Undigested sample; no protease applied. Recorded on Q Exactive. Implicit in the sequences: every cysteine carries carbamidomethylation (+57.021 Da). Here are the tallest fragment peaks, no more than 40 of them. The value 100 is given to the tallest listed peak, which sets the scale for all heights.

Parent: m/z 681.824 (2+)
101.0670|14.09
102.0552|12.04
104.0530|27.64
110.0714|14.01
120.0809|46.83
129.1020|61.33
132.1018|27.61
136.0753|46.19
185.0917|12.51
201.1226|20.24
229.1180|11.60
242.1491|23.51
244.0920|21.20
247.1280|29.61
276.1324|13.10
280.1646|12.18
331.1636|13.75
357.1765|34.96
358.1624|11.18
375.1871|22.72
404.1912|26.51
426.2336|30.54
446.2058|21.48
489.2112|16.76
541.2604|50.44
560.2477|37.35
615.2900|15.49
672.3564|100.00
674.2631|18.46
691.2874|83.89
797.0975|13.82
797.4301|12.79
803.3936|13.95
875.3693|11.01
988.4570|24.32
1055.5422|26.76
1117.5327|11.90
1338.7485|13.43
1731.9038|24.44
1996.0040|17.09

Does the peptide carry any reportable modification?
No, none.

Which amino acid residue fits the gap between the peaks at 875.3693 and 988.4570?
A difference of 113.0877 is observed; it matches leucine or isoleucine (L/I), residue mass 113.0841.

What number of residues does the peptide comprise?
The peptide is 12 residues long.

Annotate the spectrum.
132.10 is y1, 247.13 is y2, 375.19 is y3, 672.36 is y6, 803.39 is y7, 489.21 is b4, 560.25 is b5, 691.29 is b6, 875.37 is b8, 988.46 is b9, 229.12 is y2-H2O, 357.18 is y3-H2O, 358.16 is y3-NH3, 674.26 is b6-NH3, 185.09 is internal-PS, 201.12 is internal-SL, 242.15 is internal-LQ, 244.09 is internal-QD, 426.23 is internal-PSLQ, 446.21 is internal-KDAM, 541.26 is internal-PSLQD, 104.05 is Imm-M

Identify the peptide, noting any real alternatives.
MNKDAMPSLQDL - 99%

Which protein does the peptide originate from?
Gastrokine-1 (Gkn1, Q9CR36), residues 86 to 97.